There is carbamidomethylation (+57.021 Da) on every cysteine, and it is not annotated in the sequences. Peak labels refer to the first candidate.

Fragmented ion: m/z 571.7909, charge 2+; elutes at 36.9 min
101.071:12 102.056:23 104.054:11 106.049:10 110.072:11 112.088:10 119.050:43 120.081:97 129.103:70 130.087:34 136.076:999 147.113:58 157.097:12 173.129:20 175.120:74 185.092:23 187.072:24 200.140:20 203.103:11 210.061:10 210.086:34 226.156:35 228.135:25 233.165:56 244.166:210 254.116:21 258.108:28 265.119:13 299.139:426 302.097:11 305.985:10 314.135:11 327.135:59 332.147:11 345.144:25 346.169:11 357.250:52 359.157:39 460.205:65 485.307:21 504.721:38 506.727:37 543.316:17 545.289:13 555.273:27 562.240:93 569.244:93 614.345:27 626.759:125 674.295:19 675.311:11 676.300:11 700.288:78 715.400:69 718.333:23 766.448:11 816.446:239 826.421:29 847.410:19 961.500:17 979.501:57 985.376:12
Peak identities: 101.071 (Imm-Q), 102.056 (Imm-E), 129.103 (y_1-H2O), 130.087 (y_1-NH3), 136.076 (Imm-Y), 147.113 (y_1), 185.092 (internal TT-H2O), 203.103 (internal TT), 226.156 (y_2-H2O), 244.166 (y_2), 258.108 (internal EQ), 265.119 (internal YT), 299.139 (a_2), 314.135 (internal TTE-H2O), 327.135 (b_2), 332.147 (internal TTE), 357.250 (y_3), 359.157 (internal TEQ), 460.205 (internal TTEQ), 485.307 (y_4), 614.345 (y_5), 715.400 (y_6), 816.446 (y_7), 961.500 (y_8-H2O), 979.501 (y_8)
Best match: YYTTEQLPK [99%]
Error: +1.5 ppm
Share of listed intensity explained: 69%
Bonds covered: 8 of 8
Species: Clostridioides difficile
Order taken from the database: none

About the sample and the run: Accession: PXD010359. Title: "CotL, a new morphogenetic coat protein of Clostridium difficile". In terms of species, the sample is from Clostridioides difficile 630. Sample details: strain: 630; material: spores; extract: total spore proteins, urea 8 M. Peptides were generated by digestion with trypsin. Mass spectrometer Q Exactive HF, fragmentation HCD.